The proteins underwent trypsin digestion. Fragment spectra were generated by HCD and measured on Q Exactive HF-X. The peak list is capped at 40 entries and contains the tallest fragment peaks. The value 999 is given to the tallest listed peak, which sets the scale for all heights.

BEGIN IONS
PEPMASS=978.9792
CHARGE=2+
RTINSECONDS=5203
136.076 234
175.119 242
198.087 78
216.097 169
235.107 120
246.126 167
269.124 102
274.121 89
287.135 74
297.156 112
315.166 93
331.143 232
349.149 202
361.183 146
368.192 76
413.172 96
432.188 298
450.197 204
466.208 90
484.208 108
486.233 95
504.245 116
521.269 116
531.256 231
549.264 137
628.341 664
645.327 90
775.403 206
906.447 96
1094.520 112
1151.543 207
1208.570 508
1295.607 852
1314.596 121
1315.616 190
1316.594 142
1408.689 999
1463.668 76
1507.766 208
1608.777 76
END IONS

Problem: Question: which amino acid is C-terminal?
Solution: It is arginine (R).

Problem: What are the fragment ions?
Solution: y1 at 175.119, y3 at 361.183, y6 at 628.341, y7 at 775.403, y8 at 906.447, y9 2+ at 504.245, y10 at 1094.520, y11 at 1151.543, y12 at 1208.570, y13 at 1295.607, y14 at 1408.689, y15 at 1507.766, y16 at 1608.777, b2 at 235.107, b3 at 349.149, b4 at 450.197, b5 at 549.264, b3-H2O at 331.143, b4-H2O at 432.188, b5-H2O at 531.256, b6-NH3 at 645.327, a5 at 521.269, internal NT-H2O at 198.087, internal NT at 216.097, internal ANT-H2O at 269.124, internal ANT at 287.135, internal NTV-H2O at 297.156, internal NTV at 315.166, imm Y at 136.076

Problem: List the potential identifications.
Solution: YANTVLSGGSTMFPGIADR (99%)

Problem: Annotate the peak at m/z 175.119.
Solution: The ion observed at m/z 175.119 is y1. It represents the last residue (R), charge 1+.

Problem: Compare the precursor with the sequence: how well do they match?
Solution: The deviation from the calculated m/z of 978.9778 is +1.4 ppm.

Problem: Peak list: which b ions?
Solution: b2, b3, b4 and b5.

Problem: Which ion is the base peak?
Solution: The signal at m/z 1408.689 is annotated y14: the last 14 residues (LSGGSTMFPGIADR), charge 1+.